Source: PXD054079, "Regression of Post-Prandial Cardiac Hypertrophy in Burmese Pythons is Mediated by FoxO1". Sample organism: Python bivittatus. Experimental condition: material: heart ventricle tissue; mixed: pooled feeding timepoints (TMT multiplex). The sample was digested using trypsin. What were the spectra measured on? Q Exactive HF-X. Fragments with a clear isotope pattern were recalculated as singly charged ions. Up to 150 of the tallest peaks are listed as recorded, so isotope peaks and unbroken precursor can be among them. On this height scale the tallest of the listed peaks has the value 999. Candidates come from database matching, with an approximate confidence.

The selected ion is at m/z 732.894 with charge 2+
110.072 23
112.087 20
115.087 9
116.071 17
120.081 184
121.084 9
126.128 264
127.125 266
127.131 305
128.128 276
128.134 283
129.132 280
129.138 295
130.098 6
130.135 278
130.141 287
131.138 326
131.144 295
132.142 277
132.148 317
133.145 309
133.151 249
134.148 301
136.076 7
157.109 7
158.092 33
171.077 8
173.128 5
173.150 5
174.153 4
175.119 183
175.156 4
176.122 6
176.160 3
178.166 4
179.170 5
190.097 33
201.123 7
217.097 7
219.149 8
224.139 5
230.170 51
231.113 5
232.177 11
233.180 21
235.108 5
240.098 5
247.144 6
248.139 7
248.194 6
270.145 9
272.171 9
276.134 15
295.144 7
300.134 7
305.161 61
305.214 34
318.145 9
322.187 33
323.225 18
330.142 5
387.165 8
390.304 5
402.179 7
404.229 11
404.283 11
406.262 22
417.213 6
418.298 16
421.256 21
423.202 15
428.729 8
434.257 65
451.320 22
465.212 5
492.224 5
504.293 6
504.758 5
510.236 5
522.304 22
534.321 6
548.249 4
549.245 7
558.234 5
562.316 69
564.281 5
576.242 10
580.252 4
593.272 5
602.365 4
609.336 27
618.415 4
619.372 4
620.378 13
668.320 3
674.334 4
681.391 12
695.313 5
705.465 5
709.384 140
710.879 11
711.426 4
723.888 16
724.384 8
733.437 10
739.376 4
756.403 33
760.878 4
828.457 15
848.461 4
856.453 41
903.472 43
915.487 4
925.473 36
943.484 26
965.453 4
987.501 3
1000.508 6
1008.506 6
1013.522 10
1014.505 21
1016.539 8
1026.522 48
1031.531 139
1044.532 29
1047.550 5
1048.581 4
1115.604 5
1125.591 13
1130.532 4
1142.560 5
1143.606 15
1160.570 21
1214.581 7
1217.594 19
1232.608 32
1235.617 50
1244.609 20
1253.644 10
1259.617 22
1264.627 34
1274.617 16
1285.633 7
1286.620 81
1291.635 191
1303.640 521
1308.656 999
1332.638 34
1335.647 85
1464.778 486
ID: (tmtpro)-EQFFSTVFR, probability 99%
Modified residues: a TMTpro tag on the N-terminus
Molecular formula: C63[13C]7H102N14[15N]2O18
Intensity explained: 70%
Cleavages seen: 8 of 8
Organism: Python bivittatus
Observed mass: 1463.773 Da
Assigned peaks:
m/z 175.12: y1
m/z 322.19: y2
m/z 421.26: y3
m/z 522.30: y4
m/z 609.34: y5
m/z 756.40: y6
m/z 903.47: y7
m/z 1031.53: y8
m/z 434.26: b1
m/z 562.32: b2
m/z 709.38: b3
m/z 856.45: b4
m/z 943.48: b5
m/z 1044.53: b6
m/z 1143.61: b7
m/z 157.11: y1-H2O
m/z 158.09: y1-NH3
m/z 404.23: y3-NH3
m/z 504.29: y4-H2O
m/z 739.38: y6-NH3
m/z 1013.52: y8-H2O
m/z 1014.51: y8-NH3
m/z 925.47: b5-H2O
m/z 1026.52: b6-H2O
m/z 1125.59: b7-H2O
m/z 406.26: a1
m/z 534.32: a2
m/z 681.39: a3
m/z 828.46: a4
m/z 915.49: a5
m/z 1016.54: a6
m/z 1115.60: a7
m/z 723.89: precursor-H2O++
m/z 1464.78: precursor
m/z 423.20: internal-QFF
m/z 510.24: internal-QFFS
m/z 112.09: imm(R-NH3)
m/z 120.08: imm(F)
m/z 305.21: tag ion
m/z 126.13: reporter ion
m/z 127.13: reporter ion
m/z 127.13: reporter ion
m/z 128.13: reporter ion
m/z 128.13: reporter ion
m/z 129.13: reporter ion
m/z 129.14: reporter ion
m/z 130.14: reporter ion
m/z 130.14: reporter ion
m/z 131.14: reporter ion
m/z 131.14: reporter ion
m/z 132.14: reporter ion
m/z 132.15: reporter ion
m/z 133.15: reporter ion
m/z 133.15: reporter ion
m/z 134.15: reporter ion
m/z 121.08: imm(F) M+1
m/z 176.12: y1 M+1
m/z 724.38: precursor-H2O++ M+1